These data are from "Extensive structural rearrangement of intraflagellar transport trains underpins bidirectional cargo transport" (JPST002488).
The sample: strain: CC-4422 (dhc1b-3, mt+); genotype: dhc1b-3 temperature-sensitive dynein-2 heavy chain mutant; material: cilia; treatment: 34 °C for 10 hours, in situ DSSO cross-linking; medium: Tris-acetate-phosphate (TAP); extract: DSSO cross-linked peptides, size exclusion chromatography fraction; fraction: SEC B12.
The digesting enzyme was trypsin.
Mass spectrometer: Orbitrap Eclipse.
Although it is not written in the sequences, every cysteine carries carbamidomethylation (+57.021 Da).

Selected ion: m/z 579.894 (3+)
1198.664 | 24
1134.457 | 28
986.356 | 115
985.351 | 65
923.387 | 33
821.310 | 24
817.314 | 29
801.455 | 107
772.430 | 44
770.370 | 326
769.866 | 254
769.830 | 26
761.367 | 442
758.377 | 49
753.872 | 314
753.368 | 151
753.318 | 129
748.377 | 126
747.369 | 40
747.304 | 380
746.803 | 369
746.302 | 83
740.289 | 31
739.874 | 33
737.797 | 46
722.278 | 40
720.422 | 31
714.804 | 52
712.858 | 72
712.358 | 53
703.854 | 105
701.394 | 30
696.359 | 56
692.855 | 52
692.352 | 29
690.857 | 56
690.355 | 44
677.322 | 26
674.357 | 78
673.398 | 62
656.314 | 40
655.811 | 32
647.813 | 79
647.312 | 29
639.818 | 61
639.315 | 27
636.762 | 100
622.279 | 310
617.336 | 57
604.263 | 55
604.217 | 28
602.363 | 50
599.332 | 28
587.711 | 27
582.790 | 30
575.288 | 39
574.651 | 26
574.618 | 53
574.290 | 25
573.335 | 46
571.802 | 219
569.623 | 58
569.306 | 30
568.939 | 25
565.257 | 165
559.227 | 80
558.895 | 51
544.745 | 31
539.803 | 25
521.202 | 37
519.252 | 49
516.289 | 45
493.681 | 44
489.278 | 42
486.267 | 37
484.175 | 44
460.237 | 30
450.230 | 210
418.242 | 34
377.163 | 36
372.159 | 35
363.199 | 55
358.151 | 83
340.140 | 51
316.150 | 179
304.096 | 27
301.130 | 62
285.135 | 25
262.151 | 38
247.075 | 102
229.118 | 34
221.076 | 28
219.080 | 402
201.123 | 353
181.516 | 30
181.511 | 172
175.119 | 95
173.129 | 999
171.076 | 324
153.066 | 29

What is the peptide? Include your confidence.
DMGYHFSM(ox)MGDSTSR, probability 99%

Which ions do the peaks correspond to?
175.12: y1
262.15: y2
363.20: y3
450.23: y4
565.26: y5
622.28: y6
753.32: y7
377.16: y7^2
1134.46: y10
746.30: y13^2
247.08: b2
304.10: b3
604.22: b5
985.35: b8
604.26: y6-H2O
923.39: y9-CH4SO
484.18: b8-H2O^2
219.08: a2
358.15: int. GYH